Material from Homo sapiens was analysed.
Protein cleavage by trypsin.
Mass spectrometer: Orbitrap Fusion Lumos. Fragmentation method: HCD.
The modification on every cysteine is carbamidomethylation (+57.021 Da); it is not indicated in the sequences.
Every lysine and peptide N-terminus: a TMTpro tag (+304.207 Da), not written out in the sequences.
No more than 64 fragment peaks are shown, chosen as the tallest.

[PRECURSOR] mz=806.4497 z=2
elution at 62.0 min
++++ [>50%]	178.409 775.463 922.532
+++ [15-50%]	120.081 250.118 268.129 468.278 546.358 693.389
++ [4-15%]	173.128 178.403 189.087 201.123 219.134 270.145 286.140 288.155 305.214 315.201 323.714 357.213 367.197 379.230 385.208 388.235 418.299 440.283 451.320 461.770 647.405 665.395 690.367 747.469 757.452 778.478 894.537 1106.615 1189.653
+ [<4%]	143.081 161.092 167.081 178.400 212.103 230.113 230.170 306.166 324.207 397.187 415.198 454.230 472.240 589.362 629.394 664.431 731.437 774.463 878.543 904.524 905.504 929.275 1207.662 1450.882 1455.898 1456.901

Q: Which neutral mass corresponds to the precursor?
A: Using (m/z − 1.00728) × 2, the mass is 1610.885 Da.

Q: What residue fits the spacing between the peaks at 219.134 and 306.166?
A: Observed difference: 87.032. Matching residue: serine (S). Residue mass: 87.032.

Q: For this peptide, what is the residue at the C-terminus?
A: Valine, symbol V.

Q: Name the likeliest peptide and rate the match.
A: LQTQFPSTVSTV
Assignment confidence: confident
Other contenders: none in contention

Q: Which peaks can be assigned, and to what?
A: b5 (922.53); b4 (775.46); int PST-H2O (268.13); b2 (546.36); imm F (120.08); b1 (418.30); a5 (894.54); b3 (647.41); b8-H2O (1189.65); y2 (219.13); int ST (189.09); b4-H2O (757.45); b7 (1106.62); a4 (747.47); intact tag (305.21); y2-H2O (201.12); int PST (286.14); y7 (690.37); int PSTV (385.21); y3-H2O (288.16); int QT (230.11); b5-NH3 (905.50); int ST-CO (161.09); b8 (1207.66); int PSTVS (472.24); b5-H2O (904.52); int QT-H2O (212.10); b3-H2O (629.39); y3 (306.17)

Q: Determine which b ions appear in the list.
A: b1, b2, b3, b4, b5, b7 and b8.

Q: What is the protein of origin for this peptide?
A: Cytoplasmic tRNA 2-thiolation protein 2 (CTU2, Q2VPK5), residues 353 to 364.

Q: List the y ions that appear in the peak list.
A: y2, y3 and y7.